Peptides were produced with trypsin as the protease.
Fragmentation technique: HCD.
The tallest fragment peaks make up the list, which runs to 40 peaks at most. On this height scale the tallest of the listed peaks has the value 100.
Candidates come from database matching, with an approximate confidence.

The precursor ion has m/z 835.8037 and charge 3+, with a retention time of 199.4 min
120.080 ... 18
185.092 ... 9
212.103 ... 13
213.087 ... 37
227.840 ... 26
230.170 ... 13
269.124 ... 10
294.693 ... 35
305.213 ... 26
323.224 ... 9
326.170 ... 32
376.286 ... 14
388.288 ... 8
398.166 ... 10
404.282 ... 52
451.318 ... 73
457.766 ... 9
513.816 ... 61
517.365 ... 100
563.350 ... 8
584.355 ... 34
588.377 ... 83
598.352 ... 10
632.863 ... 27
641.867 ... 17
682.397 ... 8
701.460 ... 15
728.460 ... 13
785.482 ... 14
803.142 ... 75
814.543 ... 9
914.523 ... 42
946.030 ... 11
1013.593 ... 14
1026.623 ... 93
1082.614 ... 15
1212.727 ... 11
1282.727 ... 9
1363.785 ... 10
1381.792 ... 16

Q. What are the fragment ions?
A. 451.32 y1, 588.38 y2, 294.69 y2++, 701.46 y3, 814.54 y4, 1026.62 y6, 513.82 y6++, 563.35 y7++, 1212.73 y8, 404.28 b1, 517.37 b2, 728.46 b4, 785.48 b5, 914.52 b6, 1013.59 b7, 598.35 y8-NH3++, 946.03 y15-H3PO4++, 1082.61 b8-H3PO4, 1282.73 b10-H3PO4, 1381.79 b11-H3PO4, 376.29 a1, 803.14 parent-H3PO4+++, 185.09 int(PD-CO), 212.10 int(PN), 213.09 int(PD), 269.12 int(PNG), 326.17 int(PDL), 398.17 int(PNGE), 305.21 tag ion

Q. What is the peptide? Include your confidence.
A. (+304.21)-VLPNGEVS(+79.97)LSVPDLIHK(+304.21)
Confidence: 0.95

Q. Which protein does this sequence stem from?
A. Uncharacterized protein C1orf226 (C1orf226, A1L170), residues 189 to 205.

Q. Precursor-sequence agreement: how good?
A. The calculated m/z comes out at 835.8040, for an error of -0.3 ppm.